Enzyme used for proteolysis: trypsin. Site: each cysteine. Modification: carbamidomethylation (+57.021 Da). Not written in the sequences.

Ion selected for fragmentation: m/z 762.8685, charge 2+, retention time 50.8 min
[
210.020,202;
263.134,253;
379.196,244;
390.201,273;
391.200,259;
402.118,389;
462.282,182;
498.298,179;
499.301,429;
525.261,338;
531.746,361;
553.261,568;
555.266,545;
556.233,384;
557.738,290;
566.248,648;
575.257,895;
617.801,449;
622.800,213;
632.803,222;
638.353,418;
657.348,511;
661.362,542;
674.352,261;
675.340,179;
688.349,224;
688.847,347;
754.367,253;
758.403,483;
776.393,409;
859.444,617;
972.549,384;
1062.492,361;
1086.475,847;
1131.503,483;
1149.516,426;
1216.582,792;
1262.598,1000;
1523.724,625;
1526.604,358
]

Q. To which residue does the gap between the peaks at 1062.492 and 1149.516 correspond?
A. That is a gap of 87.024, so it matches serine (S) (residue mass 87.032).

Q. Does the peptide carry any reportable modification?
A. Modifications to report: none.

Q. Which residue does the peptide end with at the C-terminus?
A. Residue: methionine (M).

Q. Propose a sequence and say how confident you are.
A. {"VREIYDNGDSLIM": "confident"}

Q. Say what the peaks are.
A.
b4: 498.30
b9^2+: 531.75
b10-H2O^2+: 566.25
b10^2+: 575.26
b11-H2O^2+: 622.80
b5: 661.36
b12^2+: 688.35
b12^2+ M+1: 688.85
prec-NH3^2+: 754.37
b6: 776.39
b9: 1062.49
b10-H2O: 1131.50
b10: 1149.52
b11: 1262.60

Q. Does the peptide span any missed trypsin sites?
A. No cut occurred after R2, so the count is 1.

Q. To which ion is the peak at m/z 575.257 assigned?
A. The ion at m/z 575.257 is b10^2+, corresponding to the first 10 residues (VREIYDNGDS), charge 2+.

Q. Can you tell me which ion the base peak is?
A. The identity of the m/z 1262.598 peak is b11: the first 11 residues (VREIYDNGDSL), charge 1+.

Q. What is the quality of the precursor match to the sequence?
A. The theoretical m/z is 762.8718, which gives an error of -4.3 ppm.